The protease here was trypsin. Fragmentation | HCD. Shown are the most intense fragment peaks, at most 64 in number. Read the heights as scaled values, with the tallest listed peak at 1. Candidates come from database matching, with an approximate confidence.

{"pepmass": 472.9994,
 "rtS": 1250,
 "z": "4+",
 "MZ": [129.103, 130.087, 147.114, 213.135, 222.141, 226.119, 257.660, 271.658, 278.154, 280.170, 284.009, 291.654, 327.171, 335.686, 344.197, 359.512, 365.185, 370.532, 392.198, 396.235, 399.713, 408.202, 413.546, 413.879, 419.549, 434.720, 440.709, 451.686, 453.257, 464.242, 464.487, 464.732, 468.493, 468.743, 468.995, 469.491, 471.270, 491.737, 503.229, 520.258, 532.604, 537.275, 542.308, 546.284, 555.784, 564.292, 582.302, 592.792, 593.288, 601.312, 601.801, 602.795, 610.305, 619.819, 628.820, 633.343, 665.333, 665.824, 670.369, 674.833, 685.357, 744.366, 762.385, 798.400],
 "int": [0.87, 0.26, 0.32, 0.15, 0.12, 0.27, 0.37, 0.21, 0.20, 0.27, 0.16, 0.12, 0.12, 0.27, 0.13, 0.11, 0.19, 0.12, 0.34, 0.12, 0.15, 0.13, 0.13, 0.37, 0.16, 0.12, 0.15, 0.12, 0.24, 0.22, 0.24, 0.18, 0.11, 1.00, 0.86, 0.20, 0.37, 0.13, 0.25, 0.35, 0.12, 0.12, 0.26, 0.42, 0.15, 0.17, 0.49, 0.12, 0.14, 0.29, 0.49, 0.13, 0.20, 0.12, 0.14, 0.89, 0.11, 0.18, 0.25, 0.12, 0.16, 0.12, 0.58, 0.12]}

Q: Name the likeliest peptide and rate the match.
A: RKGEAQQSNKELQNMK (almost certain)

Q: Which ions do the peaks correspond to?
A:
468.74 → precursor-NH3^4+
633.34 → y5
129.10 → y1-H2O
469.00 → precursor-NH3^4+ iso1
762.39 → y6
601.80 → y10-NH3^2+
546.28 → y9^2+
471.27 → b4
520.26 → y4
392.20 → y3
147.11 → y1
601.31 → y10-H2O^2+
335.69 → b6^2+
130.09 → y1-NH3
542.31 → b5
503.23 → y4-NH3
670.37 → b6
453.26 → b4-H2O
271.66 → b5^2+
278.15 → y2
610.31 → y10^2+
665.82 → y11-NH3^2+
564.29 → b10^2+
419.55 → b11^3+
685.36 → b12^2+
555.78 → b10-NH3^2+
399.71 → b7^2+
628.82 → b11^2+
491.74 → b9-NH3^2+
537.28 → y9-H2O^2+
744.37 → y6-H2O
327.17 → b6-NH3^2+
434.72 → b8-NH3^2+
619.82 → b11-H2O^2+
665.33 → y11-H2O^2+
468.49 → precursor-H2O^4+

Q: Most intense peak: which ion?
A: The identity of the m/z 468.743 peak is precursor-NH3^4+: the whole peptide after loss of ammonia.

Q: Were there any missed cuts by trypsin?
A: 3 (after R1, K2 and K10).

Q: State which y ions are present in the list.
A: y1, y2, y3, y4, y5, y6, y9 and y10.

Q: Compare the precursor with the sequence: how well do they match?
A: Computed m/z 472.9969, giving +5.3 ppm error.